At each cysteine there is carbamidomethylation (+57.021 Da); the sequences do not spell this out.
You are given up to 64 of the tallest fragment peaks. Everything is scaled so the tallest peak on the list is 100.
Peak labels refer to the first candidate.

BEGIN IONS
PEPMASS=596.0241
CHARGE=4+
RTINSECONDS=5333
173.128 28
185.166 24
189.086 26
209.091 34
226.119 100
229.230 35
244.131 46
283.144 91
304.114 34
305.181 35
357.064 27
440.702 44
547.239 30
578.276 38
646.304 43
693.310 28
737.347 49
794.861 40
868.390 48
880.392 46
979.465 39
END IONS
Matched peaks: {"y3": 305.181, "y6": 578.276, "y7": 693.310, "y14^2+": 737.347, "y15^2+": 794.861, "y16^2+": 868.390, "b2": 244.131, "b5": 547.239, "b6": 646.304, "b2-H2O": 226.119, "internal-TS": 189.086, "internal-TSD": 304.114}
Leading candidate: DKTSDVFDSLKEHGEDASDSAK (very likely, 90%)
Theoretical neutral mass: 2380.0666 Da | Precursor error: +0.3 ppm | Backbone bonds with an ion: 8 of 21 | Protein match: Plant Late Embryo Abundant (LEA) related (lea-1, H2FLL1) | Position in protein: 968-989 | Taxon: Caenorhabditis elegans

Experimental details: Organism of origin: Caenorhabditis elegans. The sample: material: whole animals, neuronal proteins labelled by TurboID; genotype: pkc-1(nj3) loss of function; pan-neuronal TurboID; time: young adult; extract: streptavidin-enriched proteins, total peptides. The enzyme used for digestion was trypsin. Instrument: Q Exactive HF; fragmentation: HCD.